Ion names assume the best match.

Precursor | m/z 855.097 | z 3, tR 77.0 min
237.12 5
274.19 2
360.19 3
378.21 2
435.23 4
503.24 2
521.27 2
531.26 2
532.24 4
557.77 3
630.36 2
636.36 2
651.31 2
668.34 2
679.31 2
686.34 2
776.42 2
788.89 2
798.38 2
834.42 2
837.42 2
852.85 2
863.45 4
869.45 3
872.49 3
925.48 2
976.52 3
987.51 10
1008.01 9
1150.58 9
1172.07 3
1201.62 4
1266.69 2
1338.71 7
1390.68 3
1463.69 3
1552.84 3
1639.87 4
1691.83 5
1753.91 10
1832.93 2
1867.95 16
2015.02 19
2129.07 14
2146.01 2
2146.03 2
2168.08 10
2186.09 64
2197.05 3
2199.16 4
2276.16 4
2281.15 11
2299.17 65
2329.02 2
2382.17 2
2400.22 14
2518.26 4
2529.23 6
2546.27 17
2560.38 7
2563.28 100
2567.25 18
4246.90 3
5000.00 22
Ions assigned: 872.49: y(7) | 987.51: y(8) +D | 1338.71: y(11) +HTL | 1552.84: y(13) +TL | 1639.87: y(14) +S | 1753.91: y(15) +N | 1867.95: y(16) +N | 2015.02: y(17) +F | 1008.01: y(17)++ | 2129.07: y(18) +N | 2186.09: y(19) +G | 2299.17: y(20) +L | 2400.22: y(21) +T | 378.21: b(3) +YTL | 435.23: b(4) +G | 1463.69: b(13) | 788.89: b(14)++ +L | 925.48: y(16)-H2O++ | 2168.08: y(19)-H2O | 2281.15: y(20)-H2O | 360.19: b(3)-H2O | 531.26: b(5)-H2O | 532.24: b(5)-NH3 | 679.31: b(6)-NH3 | 237.12: a(2) | 2563.28: p
Candidate sequences:
1) YTLGNFNNSTLHTLDIDNLELR: firm, 99%
Mods: none; Theoretical neutral mass: 2562.2714 Da; Share of listed intensity explained: 70%; Bonds covered: 13 of 21; Order not fixed by the main ion series: T10-L11, H12-T13, I16-R22

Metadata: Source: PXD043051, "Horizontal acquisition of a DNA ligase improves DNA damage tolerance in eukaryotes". The biological source of the sample is Adineta vaga. Conditions of this sample: material: whole animal soluble protein extract. Protease used: trypsin. Acquisition instrument: timsTOF Pro.